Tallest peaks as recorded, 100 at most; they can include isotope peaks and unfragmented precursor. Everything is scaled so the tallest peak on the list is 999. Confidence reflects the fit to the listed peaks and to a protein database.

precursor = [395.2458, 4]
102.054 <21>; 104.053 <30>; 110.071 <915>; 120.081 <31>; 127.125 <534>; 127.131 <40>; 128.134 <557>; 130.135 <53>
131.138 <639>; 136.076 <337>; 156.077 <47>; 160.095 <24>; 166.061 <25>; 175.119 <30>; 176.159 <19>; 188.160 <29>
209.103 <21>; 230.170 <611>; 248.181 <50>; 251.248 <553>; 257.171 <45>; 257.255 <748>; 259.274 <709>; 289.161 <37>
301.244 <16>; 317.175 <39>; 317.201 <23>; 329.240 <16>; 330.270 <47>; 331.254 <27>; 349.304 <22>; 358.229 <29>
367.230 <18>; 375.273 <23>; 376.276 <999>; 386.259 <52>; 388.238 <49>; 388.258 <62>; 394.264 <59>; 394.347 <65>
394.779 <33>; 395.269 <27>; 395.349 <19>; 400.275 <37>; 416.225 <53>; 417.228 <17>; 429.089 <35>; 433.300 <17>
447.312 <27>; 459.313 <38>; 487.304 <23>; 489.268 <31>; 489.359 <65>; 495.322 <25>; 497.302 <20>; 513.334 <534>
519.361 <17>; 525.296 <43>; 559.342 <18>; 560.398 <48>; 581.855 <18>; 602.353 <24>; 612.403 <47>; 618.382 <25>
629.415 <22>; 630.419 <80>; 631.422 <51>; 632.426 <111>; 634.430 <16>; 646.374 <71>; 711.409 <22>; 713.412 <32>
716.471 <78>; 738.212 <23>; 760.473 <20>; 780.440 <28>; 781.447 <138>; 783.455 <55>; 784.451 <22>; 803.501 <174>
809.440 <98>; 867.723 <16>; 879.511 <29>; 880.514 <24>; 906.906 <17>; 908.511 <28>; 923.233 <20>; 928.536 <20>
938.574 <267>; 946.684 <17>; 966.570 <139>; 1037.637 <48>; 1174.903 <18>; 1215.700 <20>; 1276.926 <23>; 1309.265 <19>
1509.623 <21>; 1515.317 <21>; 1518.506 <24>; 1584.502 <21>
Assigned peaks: 376.276: y1, 513.334: y2, 257.171: y2++, 612.403: y3, 388.238: y4++, 716.471: b2, 803.501: b3, 966.570: b4, 495.322: y2-H2O, 938.574: a4, 102.054: Imm-E, 110.071: Imm-H, 136.076: Imm-Y, 230.170: intact tag, 127.125: reporter, 127.131: reporter, 128.134: reporter, 130.135: reporter, 131.138: reporter
Sequence: (+229.16)-K(+229.16)ESYVHK(+229.16), 98%
PTMs: a TMT 6/10/11-plex tag on the N-terminus, a TMT 6/10/11-plex tag on K1 and a TMT 6/10/11-plex tag on K7
Chemical formula: C64[13C]12H123N14[15N]3O18
Monoisotopic mass: 1576.9546 Da
Precursor mass error: -0.3 ppm
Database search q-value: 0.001
Observed mass: 1576.954 Da
Order taken from the database: K1-E2

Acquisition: The sample analysed here came from Mytilus galloprovincialis. Proteins were digested with trypsin. Measurements were performed with LTQ Orbitrap Elite as the instrument.